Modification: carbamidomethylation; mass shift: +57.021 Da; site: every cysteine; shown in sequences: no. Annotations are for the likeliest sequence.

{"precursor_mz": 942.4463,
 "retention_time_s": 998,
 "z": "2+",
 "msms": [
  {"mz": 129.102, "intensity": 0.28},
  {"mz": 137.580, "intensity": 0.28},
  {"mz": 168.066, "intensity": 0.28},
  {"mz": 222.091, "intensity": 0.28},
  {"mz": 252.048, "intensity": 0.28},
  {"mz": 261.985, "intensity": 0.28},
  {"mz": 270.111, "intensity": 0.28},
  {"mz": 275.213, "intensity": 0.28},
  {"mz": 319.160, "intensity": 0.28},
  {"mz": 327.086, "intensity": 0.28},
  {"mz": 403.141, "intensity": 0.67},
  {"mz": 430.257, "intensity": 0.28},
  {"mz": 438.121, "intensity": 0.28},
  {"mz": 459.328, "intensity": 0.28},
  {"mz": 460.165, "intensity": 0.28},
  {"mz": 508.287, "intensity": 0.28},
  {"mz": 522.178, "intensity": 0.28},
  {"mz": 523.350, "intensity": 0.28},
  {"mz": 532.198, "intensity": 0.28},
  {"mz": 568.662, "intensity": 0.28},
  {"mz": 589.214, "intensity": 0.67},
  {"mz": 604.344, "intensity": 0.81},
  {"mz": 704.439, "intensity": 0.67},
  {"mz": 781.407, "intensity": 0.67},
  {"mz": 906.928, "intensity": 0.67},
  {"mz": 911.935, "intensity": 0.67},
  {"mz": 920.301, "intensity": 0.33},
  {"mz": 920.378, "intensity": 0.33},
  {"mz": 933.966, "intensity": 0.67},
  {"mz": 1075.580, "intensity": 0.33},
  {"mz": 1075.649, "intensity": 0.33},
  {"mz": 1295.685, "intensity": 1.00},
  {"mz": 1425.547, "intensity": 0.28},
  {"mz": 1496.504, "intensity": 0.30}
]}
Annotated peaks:
mz,ion
275.213,y2
459.328,y4
704.439,y7
1075.580,y10
1295.685,y12
906.928,y17++
403.141,b4
460.165,b5
589.214,b6
1425.547,b14
129.102,y1-H2O
270.111,b3-H2O
Candidate: ATDDGEGYEEISASALKK 0.90
PTMs: none; Theoretical neutral mass: 1882.8796 Da; Precursor mass error: -0.8 ppm; Intensity explained: 41%; Backbone bonds with an ion: 8 of 17; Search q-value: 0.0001; Neutral mass: 1882.878 Da; Stretches of unproven order: T2-D4, G7-Y8, E9-I11, S12-S14, A15-L16

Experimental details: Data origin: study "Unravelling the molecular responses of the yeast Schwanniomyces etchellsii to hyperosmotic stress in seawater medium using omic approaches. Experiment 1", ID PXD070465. Experimental condition: organism: Schwanniomyces etchellsii; strain: CECT 11406; material: yeast cells. Proteins were subjected to digestion with trypsin. Measurements were performed with TripleTOF 6600+ as the instrument.